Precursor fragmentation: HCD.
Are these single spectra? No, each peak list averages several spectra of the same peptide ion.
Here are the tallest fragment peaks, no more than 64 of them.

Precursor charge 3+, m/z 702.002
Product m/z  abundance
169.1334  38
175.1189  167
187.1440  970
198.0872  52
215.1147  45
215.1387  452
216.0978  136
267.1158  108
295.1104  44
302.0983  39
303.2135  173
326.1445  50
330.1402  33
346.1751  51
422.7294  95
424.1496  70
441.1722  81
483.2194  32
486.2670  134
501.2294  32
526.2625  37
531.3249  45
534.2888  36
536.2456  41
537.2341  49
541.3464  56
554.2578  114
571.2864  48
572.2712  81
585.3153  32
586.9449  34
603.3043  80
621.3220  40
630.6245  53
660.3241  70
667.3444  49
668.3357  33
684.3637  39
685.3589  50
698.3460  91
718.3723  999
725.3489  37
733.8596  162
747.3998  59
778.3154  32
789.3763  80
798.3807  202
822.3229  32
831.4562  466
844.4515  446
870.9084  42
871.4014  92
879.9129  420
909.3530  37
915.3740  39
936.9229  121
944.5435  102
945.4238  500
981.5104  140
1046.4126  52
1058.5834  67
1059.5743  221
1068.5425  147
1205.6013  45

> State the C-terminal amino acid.
Arginine [R].

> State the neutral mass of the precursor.
2102.984 Da, obtained as 3 × (m/z − 1.00728).

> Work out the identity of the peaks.
175.12 is y1, 187.14 is a2, 215.14 is b2, 267.12 is MY-CO internal, 295.11 is MY internal, 303.21 is y2, 346.18 is b3, 422.73 is y7 2+, 424.15 is MYE internal, 526.26 is y9-NH3 2+, 531.32 is y4, 537.23 is LMYE internal, 586.94 is y14 3+, 603.30 is y10 2+, 630.62 is y15 3+, 660.32 is y11 2+, 725.35 is y12-NH3 2+, 733.86 is y12 2+, 747.40 is y6, 789.38 is y13-H2O 2+, 798.38 is y13 2+, 844.45 is y7, 870.91 is y14-H2O 2+, 871.40 is y14-NH3 2+, 879.91 is y14 2+, 936.92 is y15-NH3 2+, 945.42 is y15 2+, 981.51 is y8, 1068.54 is y9, 1205.60 is y10

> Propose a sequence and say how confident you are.
TLMYEFNHSHPSEVEKR
ID confidence: very strong